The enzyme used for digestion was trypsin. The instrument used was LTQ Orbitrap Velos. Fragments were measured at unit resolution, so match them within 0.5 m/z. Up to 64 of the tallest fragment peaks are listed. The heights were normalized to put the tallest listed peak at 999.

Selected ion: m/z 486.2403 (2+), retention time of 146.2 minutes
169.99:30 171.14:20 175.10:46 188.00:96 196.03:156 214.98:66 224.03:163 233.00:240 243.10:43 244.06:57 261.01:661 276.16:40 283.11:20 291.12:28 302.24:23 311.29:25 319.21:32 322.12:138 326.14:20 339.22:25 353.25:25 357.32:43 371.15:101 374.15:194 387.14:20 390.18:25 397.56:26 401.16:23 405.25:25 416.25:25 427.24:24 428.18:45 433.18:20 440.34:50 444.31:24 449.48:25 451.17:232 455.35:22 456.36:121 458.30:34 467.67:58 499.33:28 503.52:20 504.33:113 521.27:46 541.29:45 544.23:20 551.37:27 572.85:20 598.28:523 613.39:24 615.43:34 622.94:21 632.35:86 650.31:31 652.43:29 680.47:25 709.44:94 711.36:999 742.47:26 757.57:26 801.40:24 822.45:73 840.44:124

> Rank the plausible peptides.
- MELFEFR, probability 0.99

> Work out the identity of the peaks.
| m/z | ion |
|---|---|
| 175.10 | y1 +R |
| 322.12 | y2 +F |
| 451.17 | y3 +E |
| 598.28 | y4 +F |
| 711.36 | y5 +L |
| 840.44 | y6 +E |
| 261.01 | b2 +ME |
| 374.15 | b3 +L |
| 521.27 | b4 +F |
| 650.31 | b5 +E |
| 433.18 | y3-18 |
| 822.45 | y6-18 |
| 243.10 | b2-18 |
| 632.35 | b5-18 |
| 233.00 | a2 |

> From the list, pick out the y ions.
y1, y2, y3, y4, y5 and y6.

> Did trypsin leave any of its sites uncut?
Missed sites: 0.

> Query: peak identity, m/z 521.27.
Peak m/z 521.27 -> b4: the first 4 residues (MELF), charge 1+.

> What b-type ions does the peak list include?
b2, b3, b4 and b5.